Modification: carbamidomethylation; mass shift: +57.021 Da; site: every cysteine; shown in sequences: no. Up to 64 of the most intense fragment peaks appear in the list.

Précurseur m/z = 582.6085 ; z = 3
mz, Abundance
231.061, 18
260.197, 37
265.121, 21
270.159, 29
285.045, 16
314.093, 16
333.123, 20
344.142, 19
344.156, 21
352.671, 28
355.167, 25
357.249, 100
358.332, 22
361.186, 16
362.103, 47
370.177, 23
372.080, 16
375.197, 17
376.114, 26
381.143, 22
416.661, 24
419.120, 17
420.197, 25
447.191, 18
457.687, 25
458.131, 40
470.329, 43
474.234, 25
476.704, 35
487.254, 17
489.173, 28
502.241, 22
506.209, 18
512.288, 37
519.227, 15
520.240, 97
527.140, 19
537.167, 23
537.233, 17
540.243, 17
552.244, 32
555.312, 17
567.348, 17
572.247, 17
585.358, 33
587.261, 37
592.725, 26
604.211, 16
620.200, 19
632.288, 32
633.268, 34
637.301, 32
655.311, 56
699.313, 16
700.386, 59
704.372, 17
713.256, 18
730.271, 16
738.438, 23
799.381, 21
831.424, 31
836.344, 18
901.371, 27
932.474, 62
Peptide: MEDKFYTMDDIPLK, probability 0.99
Mods: none
Monoisotopic mass: 1744.8052 Da
Error: -0.9 ppm
Matched intensity: 35%
Order not fixed by the main ion series: M1-D3, K4-Y6, L13-K14
Assigned peaks:
m/z 260.197: y2
m/z 344.142: internal DDI
m/z 357.249: y3
m/z 362.103: internal MDD
m/z 376.114: b3
m/z 470.329: y4
m/z 520.240: internal EDKF
m/z 567.348: y5-18
m/z 585.358: y5
m/z 633.268: b5-18
m/z 700.386: y6
m/z 799.381: y13-17^2
m/z 831.424: y7
m/z 932.474: y8

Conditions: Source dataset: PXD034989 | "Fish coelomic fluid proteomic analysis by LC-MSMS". Digest: trypsin. The instrument was timsTOF Pro.